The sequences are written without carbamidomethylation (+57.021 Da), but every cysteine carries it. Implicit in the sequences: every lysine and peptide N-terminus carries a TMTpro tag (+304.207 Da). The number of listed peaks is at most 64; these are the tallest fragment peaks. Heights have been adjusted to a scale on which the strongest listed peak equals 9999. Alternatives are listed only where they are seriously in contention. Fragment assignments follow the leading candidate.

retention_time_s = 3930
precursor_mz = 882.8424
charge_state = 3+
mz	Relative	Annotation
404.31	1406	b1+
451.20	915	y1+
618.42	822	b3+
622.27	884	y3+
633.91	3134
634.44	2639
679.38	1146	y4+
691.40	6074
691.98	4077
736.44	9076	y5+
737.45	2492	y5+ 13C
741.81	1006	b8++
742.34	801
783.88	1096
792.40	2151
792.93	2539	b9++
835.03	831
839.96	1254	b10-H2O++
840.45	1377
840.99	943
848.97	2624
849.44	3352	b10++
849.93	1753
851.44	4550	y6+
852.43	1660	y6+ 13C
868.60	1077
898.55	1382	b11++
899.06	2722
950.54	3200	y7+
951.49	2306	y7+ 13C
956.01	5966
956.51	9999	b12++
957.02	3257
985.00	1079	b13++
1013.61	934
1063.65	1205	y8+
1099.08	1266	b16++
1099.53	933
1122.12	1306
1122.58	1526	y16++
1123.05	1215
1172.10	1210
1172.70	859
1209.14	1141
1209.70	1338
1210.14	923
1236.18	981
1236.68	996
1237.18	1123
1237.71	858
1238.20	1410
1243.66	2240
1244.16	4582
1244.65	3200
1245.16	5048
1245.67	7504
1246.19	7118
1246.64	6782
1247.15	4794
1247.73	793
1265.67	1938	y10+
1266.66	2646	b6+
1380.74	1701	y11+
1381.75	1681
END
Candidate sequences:
* VTITKDDTTIVDGGGNK: 0.99
Elemental formula: C96[13C]21H199N23[15N]6O38; Precursor error: -0.1 ppm; Cleavages seen: 12 of 16; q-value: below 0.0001; Source protein: Chaperonin GroEL (groEL, A0A291QDT9); Protein positions: 323-339; Protein's organism: Streptomyces formicae; Precursor neutral mass: 2645.505 Da

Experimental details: Sampled organism(s): Streptomyces formicae. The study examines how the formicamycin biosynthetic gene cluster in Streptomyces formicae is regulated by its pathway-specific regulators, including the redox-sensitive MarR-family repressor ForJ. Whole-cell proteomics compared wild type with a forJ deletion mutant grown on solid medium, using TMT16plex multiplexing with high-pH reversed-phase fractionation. Sample details: material: whole-cell biomass; medium: SFM agar; time: 5 days growth. Protease for the digest: trypsin. Fragment spectra were generated by CID and measured on Orbitrap Eclipse. Fragment tolerance: 0.5 m/z.